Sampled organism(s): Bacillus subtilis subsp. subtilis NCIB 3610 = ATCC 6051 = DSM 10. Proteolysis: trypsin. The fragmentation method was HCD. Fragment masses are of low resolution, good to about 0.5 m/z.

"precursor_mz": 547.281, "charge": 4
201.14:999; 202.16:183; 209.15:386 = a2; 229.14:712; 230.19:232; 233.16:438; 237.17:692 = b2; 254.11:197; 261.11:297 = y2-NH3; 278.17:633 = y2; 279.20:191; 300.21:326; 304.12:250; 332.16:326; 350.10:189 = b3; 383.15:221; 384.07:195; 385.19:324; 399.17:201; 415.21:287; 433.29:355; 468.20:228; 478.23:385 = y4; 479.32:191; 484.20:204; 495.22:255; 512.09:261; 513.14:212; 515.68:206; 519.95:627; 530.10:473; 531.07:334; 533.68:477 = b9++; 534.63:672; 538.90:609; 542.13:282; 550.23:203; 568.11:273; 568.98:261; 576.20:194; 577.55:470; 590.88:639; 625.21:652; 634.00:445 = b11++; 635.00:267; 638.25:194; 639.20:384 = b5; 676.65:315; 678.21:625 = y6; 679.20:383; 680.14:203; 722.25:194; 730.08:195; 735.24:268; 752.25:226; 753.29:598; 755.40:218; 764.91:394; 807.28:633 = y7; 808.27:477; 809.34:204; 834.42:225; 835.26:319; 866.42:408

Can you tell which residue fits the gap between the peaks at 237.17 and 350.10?
The interval measures 112.93 and matches leucine or isoleucine (L/I), residue mass 113.08.

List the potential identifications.
* HVLC(+57.02)EKPMAISLEEASIMK (secure)

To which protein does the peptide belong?
Glucose-6-phosphate 3-dehydrogenase (ntdC, O07564), residues 86 to 104.